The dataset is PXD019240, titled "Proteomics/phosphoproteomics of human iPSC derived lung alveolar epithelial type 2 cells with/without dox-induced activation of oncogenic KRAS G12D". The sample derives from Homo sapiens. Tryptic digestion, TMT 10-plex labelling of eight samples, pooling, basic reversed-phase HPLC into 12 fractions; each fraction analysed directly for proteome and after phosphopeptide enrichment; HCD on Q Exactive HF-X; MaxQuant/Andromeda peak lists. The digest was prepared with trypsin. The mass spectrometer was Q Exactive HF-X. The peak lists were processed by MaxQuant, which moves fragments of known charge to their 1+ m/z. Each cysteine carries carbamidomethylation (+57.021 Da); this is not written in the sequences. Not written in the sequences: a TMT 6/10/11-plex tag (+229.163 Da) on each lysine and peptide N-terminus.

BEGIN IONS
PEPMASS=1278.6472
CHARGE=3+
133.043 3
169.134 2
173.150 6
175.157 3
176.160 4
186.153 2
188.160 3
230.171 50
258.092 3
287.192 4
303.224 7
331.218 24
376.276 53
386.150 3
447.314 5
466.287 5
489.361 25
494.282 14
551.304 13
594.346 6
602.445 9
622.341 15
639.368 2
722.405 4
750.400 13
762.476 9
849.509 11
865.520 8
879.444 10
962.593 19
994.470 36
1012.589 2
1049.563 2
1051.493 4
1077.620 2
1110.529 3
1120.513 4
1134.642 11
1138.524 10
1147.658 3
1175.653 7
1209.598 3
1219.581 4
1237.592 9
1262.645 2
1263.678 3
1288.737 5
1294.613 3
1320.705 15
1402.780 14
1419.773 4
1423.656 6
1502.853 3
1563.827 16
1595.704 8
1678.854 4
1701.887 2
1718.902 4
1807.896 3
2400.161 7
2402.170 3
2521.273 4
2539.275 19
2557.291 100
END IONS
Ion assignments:
ion	m/z
y1 +K	376.276
y2 +A	447.314
y8	1049.563
b3 +KYD	865.520
b4 +F	1012.589
b5 +Y	1175.653
b6 +I	1288.737
b7 +N	1402.780
b10 +VCG	1718.902
b10-NH3	1701.887
a5	1147.658
immonium C(cam)	133.043
whole tag	230.171
ID: KYDFYINVCGPVSVSPCQPDSGACQVAK
Match probability: 0.90
Also possible: none in contention
PTMs: only the fixed ones
Chemical formula: C160[13C]12H268N39[15N]3O50S3
Calculated monoisotopic mass: 3832.9195 Da
Share of listed intensity explained: 24%
Backbone bonds with an ion: 9 of 27
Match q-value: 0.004
Source protein: Cation-independent mannose-6-phosphate receptor (IGF2R, P11717)
Location: 656-683
Neutral mass: 3832.920 Da
Order taken from the database: K1-D3, V8-G10, P11-D20, S21-V26